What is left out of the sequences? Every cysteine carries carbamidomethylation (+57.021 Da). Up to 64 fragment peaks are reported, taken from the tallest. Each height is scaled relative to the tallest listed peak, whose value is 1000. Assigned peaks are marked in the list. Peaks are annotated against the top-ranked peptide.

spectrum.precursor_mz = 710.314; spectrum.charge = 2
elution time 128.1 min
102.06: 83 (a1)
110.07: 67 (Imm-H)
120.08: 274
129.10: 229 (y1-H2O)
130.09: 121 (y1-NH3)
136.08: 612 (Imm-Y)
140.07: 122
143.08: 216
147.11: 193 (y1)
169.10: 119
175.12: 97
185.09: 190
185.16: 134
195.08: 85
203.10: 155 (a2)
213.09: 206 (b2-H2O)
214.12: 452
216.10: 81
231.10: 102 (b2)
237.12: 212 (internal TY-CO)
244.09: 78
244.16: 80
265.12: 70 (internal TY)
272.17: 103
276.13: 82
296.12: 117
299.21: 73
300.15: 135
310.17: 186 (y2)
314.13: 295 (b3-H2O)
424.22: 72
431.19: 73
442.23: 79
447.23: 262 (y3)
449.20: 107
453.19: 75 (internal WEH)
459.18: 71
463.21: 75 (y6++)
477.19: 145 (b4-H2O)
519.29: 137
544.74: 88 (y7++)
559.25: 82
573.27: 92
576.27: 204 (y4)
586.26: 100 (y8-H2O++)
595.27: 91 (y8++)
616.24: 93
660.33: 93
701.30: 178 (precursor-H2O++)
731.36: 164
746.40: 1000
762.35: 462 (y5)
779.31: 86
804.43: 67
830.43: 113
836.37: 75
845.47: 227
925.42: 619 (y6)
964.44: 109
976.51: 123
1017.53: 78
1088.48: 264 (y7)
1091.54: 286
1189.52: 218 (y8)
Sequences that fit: {"ETTYYWEHYK": 0.99}
Calculated monoisotopic mass: 1418.6143 Da | Bonds covered: 8 of 9 | Stretches of unproven order: E1-T2

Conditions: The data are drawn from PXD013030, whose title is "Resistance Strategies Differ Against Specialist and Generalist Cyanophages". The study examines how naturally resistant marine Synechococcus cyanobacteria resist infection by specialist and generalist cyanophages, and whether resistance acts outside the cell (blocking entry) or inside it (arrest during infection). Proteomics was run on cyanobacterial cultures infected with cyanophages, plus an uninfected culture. Sample conditions: organism: Synechococcus; treatment: cyanophage infection. The digest was prepared with trypsin. Tandem mass spectra were obtained on Q Exactive by means of HCD fragmentation.